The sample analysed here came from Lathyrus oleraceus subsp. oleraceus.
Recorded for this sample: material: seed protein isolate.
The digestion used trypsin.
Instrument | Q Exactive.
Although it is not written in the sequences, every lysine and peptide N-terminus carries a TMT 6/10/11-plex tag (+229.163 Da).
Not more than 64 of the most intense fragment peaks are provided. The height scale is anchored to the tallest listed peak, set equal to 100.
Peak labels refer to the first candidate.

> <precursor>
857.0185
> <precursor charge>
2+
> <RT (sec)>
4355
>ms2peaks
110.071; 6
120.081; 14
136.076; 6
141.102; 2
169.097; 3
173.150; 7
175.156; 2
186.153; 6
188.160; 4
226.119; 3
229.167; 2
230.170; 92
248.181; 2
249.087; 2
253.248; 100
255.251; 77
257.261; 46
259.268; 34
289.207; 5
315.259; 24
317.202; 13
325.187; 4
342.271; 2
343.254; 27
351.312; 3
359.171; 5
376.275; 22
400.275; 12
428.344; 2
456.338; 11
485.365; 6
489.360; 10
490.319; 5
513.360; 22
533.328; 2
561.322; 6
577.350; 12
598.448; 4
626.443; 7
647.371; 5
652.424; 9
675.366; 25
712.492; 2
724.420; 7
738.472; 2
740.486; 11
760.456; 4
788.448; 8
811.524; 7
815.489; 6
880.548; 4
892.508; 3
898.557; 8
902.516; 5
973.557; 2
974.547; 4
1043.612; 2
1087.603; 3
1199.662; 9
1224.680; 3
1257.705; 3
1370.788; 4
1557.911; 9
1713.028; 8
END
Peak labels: 376.275 [y1] | 489.360 [y2] | 652.424 [y3] | 815.489 [y4] | 902.516 [y5] | 973.557 [y6] | 1087.603 [y7] | 1257.705 [y9] | 1370.788 [y10] | 343.254 [b1] | 456.338 [b2] | 513.360 [b3] | 626.443 [b4] | 740.486 [b5] | 811.524 [b6] | 898.557 [b7] | 1224.680 [b9] | 880.548 [b7-H2O] | 1043.612 [b8-H2O] | 315.259 [a1] | 428.344 [a2] | 485.365 [a3] | 598.448 [a4] | 712.492 [a5] | 1713.028 [precursor] | 136.076 [Imm-Y] | 230.170 [whole tag]
Peptide matches:
1. ILGLNASYYLK (near certain, 99%)
Elemental formula: C76[13C]8H135N15[15N]2O20; Theoretical neutral mass: 1712.0278 Da; Mass error: -3.1 ppm; Cleavages seen: 10 of 10; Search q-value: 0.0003; Observed mass: 1712.022 Da; Order not shown by the fragments: none